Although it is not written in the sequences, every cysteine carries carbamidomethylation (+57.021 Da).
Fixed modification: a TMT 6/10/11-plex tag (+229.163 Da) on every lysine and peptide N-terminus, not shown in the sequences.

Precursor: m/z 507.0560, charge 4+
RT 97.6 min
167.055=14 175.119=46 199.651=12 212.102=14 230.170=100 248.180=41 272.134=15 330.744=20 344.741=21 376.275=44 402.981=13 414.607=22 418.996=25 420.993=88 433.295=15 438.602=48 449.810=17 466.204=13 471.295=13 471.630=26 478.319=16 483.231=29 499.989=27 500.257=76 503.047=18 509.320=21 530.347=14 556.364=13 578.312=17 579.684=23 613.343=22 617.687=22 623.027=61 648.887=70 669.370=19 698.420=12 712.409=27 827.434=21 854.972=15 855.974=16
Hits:
* TKPLGSRDVLPNNR (prob. 99%)
Modified residues: only the fixed ones
Elemental formula: C82[13C]8H155N25[15N]2O25
Mass error: +2.6 ppm
Explained intensity: 54%
Cleavages seen: 9 of 13
Protein match: Tripeptidyl-peptidase 2 (TPP2, P29144)
Protein positions: 804-817
Taxon: Homo sapiens
Measured neutral mass: 2024.195 Da
Annotation:
- 175.119: y1
- 212.102: internal PN
- 230.170: cleaved tag
- 272.134: y2-NH3
- 344.741: b2++
- 438.602: b8+++
- 449.810: b4++
- 471.630: b9+++
- 478.319: b5++
- 483.231: y4-NH3
- 500.257: y4
- 509.320: b10+++
- 579.684: b12+++
- 613.343: y5
- 648.887: b8-NH3++
- 669.370: y12++
- 698.420: b9-NH3++
- 712.409: y6
- 827.434: y7

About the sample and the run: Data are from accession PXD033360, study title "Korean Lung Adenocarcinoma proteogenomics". The biological material was derived from Homo sapiens. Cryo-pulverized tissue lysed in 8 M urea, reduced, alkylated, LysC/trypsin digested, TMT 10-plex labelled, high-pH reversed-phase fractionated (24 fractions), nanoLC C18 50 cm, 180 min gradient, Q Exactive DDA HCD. Sample details: material: lung tissue; clinical group: never-smoker lung adenocarcinoma without EGFR or ALK alteration; extract: tryptic peptides, high-pH reversed-phase fraction, global proteome; fraction: 16. enzyme=trypsin. Setup: Q Exactive, HCD.